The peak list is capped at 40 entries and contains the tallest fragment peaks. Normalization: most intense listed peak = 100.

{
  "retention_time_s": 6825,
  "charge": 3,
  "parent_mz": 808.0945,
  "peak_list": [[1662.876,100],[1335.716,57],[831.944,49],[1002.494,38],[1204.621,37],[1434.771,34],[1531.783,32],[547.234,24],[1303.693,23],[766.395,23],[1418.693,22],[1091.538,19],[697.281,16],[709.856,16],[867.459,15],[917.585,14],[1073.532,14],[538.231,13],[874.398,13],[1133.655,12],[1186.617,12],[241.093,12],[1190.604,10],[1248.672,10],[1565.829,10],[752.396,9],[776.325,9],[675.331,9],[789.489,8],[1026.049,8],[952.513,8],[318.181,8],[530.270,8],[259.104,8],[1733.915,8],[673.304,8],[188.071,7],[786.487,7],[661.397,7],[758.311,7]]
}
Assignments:
mz,ion
241.093,b3-18
259.104,b3
318.181,IFG internal
661.397,y6
789.489,y7
831.944,y15^2
867.459,y16^2
917.585,y8
952.513,y18^2
1026.049,y19^2
1133.655,y10
1248.672,y11
1335.716,y12
1434.771,y13
1565.829,y14
1662.876,y15
1733.915,y16
Call: GNSIFGLAPMVSDTDKKPFTAIL 99%
Chemical formula: C110H176N26O33S
Monoisotopic mass: 2421.2614 Da
Mass error: +0.1 ppm
Matched intensity: 49%
Observed mass: 2421.262 Da

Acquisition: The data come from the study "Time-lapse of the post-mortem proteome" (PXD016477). The sample derives from Mus musculus. Sample conditions: strain: CBB6F1; material: mandible (dentary); genotype: wild type; treatment: post-mortem at 21 °C; time: 24 h post-mortem. Digestion protease: trypsin. The measurements were made on Q Exactive.